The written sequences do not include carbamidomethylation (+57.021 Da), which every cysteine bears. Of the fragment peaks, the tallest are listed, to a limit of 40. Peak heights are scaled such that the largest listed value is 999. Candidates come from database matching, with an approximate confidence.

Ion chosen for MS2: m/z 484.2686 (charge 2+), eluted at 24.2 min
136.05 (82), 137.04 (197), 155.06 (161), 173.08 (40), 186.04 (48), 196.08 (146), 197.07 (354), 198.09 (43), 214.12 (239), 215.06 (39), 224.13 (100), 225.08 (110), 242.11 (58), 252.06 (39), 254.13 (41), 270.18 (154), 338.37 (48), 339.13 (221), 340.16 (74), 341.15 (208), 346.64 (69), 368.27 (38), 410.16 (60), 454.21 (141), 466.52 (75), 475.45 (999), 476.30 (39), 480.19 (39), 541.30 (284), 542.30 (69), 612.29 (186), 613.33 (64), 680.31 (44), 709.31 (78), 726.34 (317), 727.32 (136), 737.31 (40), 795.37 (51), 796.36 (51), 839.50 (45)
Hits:
1) QLNASLADK[+8.0142] (0.99)
Chemical formula: C34[13C]6H70N10[15N]2O15
Theoretical neutral mass: 966.5226 Da
Mass error: +0.1 ppm
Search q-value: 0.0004
From protein: Elongation factor 1-beta (EFB1, P32471)
Position in protein: 14-22
Species: Saccharomyces cerevisiae
Order not shown by the fragments: none
Annotation:
155.06: y1 +K[+8.0142]
270.18: y2 +D
341.15: y3 +A
454.21: y4 +L
541.30: y5 +S
612.29: y6 +A
726.34: y7 +N
839.50: y8 +L
242.11: b2 +QL
137.04: y1-H2O
252.06: y2-H2O
709.31: y7-NH3
224.13: b2-H2O
225.08: b2-NH3
339.13: b3-NH3
410.16: b4-NH3
680.31: b7-H2O
795.37: b8-H2O
796.36: b8-NH3
214.12: a2
475.45: prec-H2O²⁺
542.30: y5 M+1
613.33: y6 M+1
727.32: y7 M+1

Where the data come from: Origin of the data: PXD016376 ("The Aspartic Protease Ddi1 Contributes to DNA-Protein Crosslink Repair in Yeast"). The specimen is from Saccharomyces cerevisiae. Recorded for this sample: material: chromatin fraction. Protein cleavage by trypsin. Acquired on Orbitrap Fusion with HCD. Fragments were measured at unit resolution, so match them within 0.5 m/z.